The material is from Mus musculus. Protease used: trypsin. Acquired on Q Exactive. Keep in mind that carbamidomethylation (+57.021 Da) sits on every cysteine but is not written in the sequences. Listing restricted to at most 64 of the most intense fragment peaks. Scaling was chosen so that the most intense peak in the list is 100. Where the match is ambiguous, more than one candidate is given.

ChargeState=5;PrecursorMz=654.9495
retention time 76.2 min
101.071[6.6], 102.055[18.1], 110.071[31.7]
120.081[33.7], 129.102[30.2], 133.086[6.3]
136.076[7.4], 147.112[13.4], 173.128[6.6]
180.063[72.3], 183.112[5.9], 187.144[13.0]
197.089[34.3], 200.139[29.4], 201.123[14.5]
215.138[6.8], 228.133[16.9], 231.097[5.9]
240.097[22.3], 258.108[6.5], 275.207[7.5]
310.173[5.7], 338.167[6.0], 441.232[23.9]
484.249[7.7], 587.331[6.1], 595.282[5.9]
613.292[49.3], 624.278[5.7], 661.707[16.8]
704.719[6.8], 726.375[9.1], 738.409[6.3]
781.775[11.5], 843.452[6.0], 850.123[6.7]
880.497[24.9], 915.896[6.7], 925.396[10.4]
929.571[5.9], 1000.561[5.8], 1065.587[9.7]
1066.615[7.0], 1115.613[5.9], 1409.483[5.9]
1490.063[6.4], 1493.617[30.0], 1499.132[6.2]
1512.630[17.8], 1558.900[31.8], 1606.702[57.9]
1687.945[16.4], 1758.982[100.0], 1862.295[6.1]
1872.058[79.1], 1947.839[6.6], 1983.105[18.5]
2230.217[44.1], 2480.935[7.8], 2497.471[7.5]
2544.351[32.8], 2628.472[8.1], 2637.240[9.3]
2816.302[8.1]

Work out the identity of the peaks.
m/z 147.112: y1
m/z 275.207: y2
m/z 929.571: y7
m/z 1066.615: y8
m/z 1558.900: y13
m/z 1687.945: y14
m/z 1758.982: y15
m/z 1872.058: y16
m/z 1000.561: y17(2+)
m/z 2230.217: y19
m/z 1115.613: y19(2+)
m/z 781.775: y20(3+)
m/z 228.133: b2
m/z 484.249: b4
m/z 613.292: b5
m/z 726.375: b6
m/z 129.102: y1-18
m/z 1983.105: y17-17
m/z 595.282: b5-18
m/z 200.139: a2
m/z 173.128: IS-28 internal
m/z 183.112: IS-18 internal
m/z 187.144: LT-28 internal
m/z 201.123: IS internal
m/z 215.138: LT internal
m/z 231.097: TE internal
m/z 240.097: QE-18 internal
m/z 258.108: QE internal
m/z 101.071: immonium Q
m/z 102.055: immonium E
m/z 110.071: immonium H

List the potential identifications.
NLQQEISDLTEQIAEGGKHIHELEK[Acetyl]IKK, probability 95%

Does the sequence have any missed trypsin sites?
Yes, 2: after K18 and K27.

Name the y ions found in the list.
y1, y2, y7, y8, y13, y14, y15, y16, y17, y19 and y20.

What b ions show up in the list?
b2, b4, b5 and b6.

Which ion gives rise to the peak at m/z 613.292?
The peak at m/z 613.292 is the ion b5, which here means the first 5 residues (NLQQE), charge 1+.